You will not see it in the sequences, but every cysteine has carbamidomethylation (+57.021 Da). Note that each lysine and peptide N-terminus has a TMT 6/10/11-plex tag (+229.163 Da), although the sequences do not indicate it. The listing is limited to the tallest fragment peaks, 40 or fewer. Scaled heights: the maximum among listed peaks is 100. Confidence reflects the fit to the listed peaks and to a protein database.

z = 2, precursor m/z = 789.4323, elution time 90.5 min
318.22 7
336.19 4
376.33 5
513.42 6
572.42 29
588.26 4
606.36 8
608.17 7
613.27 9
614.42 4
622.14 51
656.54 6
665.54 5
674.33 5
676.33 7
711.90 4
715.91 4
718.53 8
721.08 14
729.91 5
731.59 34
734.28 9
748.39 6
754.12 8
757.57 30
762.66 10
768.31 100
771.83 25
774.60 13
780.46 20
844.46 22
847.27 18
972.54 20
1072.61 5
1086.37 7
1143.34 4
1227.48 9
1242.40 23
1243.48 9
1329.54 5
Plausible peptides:
1. LTSTVLQNGVSET	confident, 99%
Mass error: -0.7 ppm
Cleavages seen: 6 of 12
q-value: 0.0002
Protein match: RNA polymerase II-associated protein 1 (RPAP1, Q9BWH6)
Species: Homo sapiens
Neutral mass: 1576.850 Da
Order not shown by the fragments: L1-V5, G9-V10, E12-T13
Peak assignments: b5 at 731.59, b6 at 844.46, p-H2O++ at 780.46, b7 at 972.54, y8 at 847.27, y7 at 734.28, y6 at 606.36, y3-H2O at 318.22, b8 at 1086.37, b3-H2O at 513.42, b11 at 1329.54, y3 at 336.19, y6-H2O at 588.26

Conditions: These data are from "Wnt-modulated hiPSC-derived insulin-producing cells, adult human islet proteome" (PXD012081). Species of origin: Homo sapiens. Conditions of this sample: run type: fraction series; material: hiPSC-derived pancreatic endocrine cells and adult pancreatic islets (mixed in TMT pool); extract: basic pH reversed-phase peptide fraction. The enzyme used for digestion was trypsin. Measured on Orbitrap Fusion (CID). Fragment masses are of low resolution, good to about 0.5 m/z.